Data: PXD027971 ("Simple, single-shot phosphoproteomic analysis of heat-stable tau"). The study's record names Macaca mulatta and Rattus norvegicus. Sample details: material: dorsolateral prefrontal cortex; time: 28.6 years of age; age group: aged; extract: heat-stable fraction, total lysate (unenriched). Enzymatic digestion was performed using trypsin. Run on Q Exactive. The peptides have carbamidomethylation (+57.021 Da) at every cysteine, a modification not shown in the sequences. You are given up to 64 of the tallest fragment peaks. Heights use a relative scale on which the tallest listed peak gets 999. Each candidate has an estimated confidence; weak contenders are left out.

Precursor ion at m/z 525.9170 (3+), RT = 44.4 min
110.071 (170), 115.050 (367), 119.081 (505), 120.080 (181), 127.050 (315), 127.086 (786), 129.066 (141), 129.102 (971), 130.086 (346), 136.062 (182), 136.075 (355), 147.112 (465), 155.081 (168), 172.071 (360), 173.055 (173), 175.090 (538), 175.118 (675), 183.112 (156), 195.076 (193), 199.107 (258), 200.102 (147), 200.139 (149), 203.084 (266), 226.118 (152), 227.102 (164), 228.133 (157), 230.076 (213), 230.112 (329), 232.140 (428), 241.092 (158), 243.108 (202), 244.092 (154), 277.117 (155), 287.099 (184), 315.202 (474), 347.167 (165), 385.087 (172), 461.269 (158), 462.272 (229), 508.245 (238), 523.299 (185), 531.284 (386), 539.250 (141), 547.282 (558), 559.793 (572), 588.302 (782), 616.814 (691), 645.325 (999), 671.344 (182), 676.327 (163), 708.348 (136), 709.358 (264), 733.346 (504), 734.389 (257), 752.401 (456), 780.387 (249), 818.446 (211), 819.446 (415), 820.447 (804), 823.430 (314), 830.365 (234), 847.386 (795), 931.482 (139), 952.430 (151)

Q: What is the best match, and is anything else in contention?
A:
1. GGGDGGGGGGGRPNPGPPR 99%

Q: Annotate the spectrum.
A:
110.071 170 unknown
115.050 367 b2
119.081 505 unknown
120.080 181 unknown
127.050 315 unknown
127.086 786 unknown
129.066 141 unknown
129.102 971 unknown
130.086 346 unknown
136.062 182 unknown
136.075 355 unknown
147.112 465 unknown
155.081 168 unknown
172.071 360 b3
173.055 173 unknown
175.090 538 unknown
175.118 675 y1
183.112 156 unknown
195.076 193 unknown
199.107 258 unknown
200.102 147 unknown
200.139 149 unknown
203.084 266 unknown
226.118 152 unknown
227.102 164 unknown
228.133 157 unknown
230.076 213 internal GGD
230.112 329 unknown
232.140 428 unknown
241.092 158 unknown
243.108 202 unknown
244.092 154 unknown
277.117 155 unknown
287.099 184 b4
315.202 474 unknown
347.167 165 unknown
385.087 172 unknown
461.269 158 unknown
462.272 229 unknown
508.245 238 unknown
523.299 185 y5
531.284 386 y11^2
539.250 141 unknown
547.282 558 unknown
559.793 572 y12^2
588.302 782 y13^2
616.814 691 y14^2
645.325 999 y15^2
671.344 182 unknown
676.327 163 unknown
708.348 136 unknown
709.358 264 unknown
733.346 504 unknown
734.389 257 y7
752.401 456 unknown
780.387 249 unknown
818.446 211 unknown
819.446 415 unknown
820.447 804 unknown
823.430 314 unknown
830.365 234 unknown
847.386 795 unknown
931.482 139 unknown
952.430 151 unknown

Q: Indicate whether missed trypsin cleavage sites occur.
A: Missed cleavages: none.

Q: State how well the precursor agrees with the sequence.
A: The mass error is -0.4 ppm, as the calculated m/z is 525.9172.

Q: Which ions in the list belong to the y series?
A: y1, y5, y7, y11, y12, y13, y14 and y15.

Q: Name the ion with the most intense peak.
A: Peak m/z 645.325 -> y15^2: the last 15 residues (GGGGGGGRPNPGPPR), charge 2+.